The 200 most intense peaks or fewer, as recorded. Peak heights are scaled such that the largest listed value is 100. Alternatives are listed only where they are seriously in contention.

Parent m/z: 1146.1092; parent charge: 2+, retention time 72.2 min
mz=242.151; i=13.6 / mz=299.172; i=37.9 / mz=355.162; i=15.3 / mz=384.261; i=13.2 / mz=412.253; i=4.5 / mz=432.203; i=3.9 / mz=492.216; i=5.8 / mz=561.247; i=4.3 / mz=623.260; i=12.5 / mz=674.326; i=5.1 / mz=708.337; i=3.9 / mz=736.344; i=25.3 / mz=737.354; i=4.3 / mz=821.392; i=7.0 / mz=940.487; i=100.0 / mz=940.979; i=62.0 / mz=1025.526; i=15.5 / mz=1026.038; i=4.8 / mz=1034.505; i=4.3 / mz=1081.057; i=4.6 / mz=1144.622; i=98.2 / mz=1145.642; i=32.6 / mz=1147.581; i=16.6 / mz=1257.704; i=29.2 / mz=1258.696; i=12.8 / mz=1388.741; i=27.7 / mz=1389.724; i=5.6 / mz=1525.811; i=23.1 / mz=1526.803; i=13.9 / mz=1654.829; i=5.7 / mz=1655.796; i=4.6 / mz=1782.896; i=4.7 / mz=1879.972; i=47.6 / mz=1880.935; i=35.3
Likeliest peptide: IQGIPQEHMLPLLFIEC(+57.02)PR (confidence 99%)
Modifications: carbamidomethylation on C17; Intensity explained: 62%; Cleavages seen: 12 of 18; Precursor neutral mass: 2290.204 Da
Peak identities:
242.151,b2
299.172,b3
355.162,internal PQE
384.261,a4
412.253,b4
432.203,y3
561.247,y4
623.260,internal PQEHM
674.326,y5
736.344,internal PQEHML
737.354,internal PQEHML 13C
821.392,y6
940.487,y15^2
1025.526,y17^2
1034.505,b9
1081.057,y18-NH3^2
1257.704,y10
1258.696,y10 13C
1388.741,y11
1525.811,y12
1526.803,y12 13C
1654.829,y13
1782.896,y14
1879.972,y15

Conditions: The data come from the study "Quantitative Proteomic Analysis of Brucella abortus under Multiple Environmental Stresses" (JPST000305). Sample organism: Brucella abortus. The sample: strain: 104-M; material: cells. The peptides result from digestion with trypsin. MS/MS acquired on Q Exactive.